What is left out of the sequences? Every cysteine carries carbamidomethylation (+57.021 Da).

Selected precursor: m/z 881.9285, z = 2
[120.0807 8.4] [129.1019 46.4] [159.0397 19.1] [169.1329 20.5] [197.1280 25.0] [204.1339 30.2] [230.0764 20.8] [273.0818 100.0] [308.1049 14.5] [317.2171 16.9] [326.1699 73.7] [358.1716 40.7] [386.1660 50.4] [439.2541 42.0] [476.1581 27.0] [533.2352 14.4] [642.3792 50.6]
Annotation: 204.1339 [y2 +KG], 317.2171 [y3 +I], 642.3792 [y6 +PVE], 159.0397 [b1 +[+43.0058]-D], 273.0818 [b2 +N], 386.1660 [b3 +L], 533.2352 [b4 +F], 358.1716 [a3], 169.1329 [int PV-CO], 197.1280 [int PV], 308.1049 [int FC], 326.1699 [int PVE], 439.2541 [int EIPV], 476.1581 [int CWE], 120.0807 [imm. F]
Possible peptides:
1. [+43.0058]-DNLFCWEIPVEIKG, probability 0.90
Elemental formula: C80H119N19O24S
Organism: Rattus norvegicus
Measured neutral mass: 1761.842 Da
Residues the ladder does not order: C5-I8, P9-E11, K13-G14

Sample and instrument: Species sampled: Rattus norvegicus. Proteins were proteolysed with trypsin.